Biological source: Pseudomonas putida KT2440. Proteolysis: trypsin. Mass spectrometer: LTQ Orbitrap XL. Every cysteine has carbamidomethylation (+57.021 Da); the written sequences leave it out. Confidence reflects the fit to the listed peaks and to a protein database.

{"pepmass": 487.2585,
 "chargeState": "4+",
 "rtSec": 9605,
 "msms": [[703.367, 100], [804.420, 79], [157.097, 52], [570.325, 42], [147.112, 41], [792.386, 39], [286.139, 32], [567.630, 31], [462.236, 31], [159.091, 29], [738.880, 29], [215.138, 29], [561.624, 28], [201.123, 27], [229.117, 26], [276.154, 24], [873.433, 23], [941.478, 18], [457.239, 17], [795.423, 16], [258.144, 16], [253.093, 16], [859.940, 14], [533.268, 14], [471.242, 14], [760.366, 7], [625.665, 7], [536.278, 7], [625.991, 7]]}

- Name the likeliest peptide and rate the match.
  {"AGVELAHDVLHTGLAWEK": 0.99}

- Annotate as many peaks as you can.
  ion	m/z
y1 +K	147.112
y2 +E	276.154
y3 +W	462.236
y4 +A	533.268
y6 +GL	703.367
y7 +T	804.420
y8 +H	941.478
y8(2+)	471.242
y13(2+)	738.880
y14(2+) +L	795.423
y15(2+) +E	859.940
y17(3+) +GV	625.665
y2-18	258.144
internal GV	157.097
internal VE-28	201.123
internal VE	229.117
internal HD	253.093
internal GVE	286.139
imm W	159.091

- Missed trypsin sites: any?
  No, none.

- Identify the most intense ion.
  m/z 703.367 is identified as y6, representing the last 6 residues (GLAWEK), charge 1+.